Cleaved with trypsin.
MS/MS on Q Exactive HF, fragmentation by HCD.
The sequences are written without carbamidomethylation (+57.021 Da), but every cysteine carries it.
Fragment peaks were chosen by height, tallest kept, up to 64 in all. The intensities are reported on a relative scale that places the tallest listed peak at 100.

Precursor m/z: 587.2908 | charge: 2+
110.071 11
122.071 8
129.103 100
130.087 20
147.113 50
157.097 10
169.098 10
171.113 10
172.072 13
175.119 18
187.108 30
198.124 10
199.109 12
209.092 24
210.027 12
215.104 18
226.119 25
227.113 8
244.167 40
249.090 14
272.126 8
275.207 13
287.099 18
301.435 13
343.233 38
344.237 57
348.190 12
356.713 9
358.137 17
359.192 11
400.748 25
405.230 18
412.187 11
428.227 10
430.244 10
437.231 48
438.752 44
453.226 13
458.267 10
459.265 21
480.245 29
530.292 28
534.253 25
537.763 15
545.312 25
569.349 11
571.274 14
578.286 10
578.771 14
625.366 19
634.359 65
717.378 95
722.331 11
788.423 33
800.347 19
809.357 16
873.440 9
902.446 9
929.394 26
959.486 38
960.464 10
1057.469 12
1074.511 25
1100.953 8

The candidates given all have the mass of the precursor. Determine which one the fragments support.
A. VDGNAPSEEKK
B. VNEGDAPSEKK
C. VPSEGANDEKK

Chosen: A (VDGNAPSEEKK).

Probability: 99%
Annotation: y1-H2O = 129.103 | y6 = 717.378 | y1 = 147.113 | y9 = 959.486 | y7 = 788.423 | a2 = 187.108 | y9^2+ = 480.245 | y10 = 1074.511 | y1-NH3 = 130.087 | internal-DGN = 287.099 | b2 = 215.104 | internal-DGNA = 358.137 | y10^2+ = 537.763 | internal-PSEEK = 571.274 | prec-NH3^2+ = 578.771 | y2 = 275.207 | y10-NH3 = 1057.469 | y6^2+ = 359.192 | prec-H2O^2+ = 578.286 | y8 = 902.446 | b3 = 272.126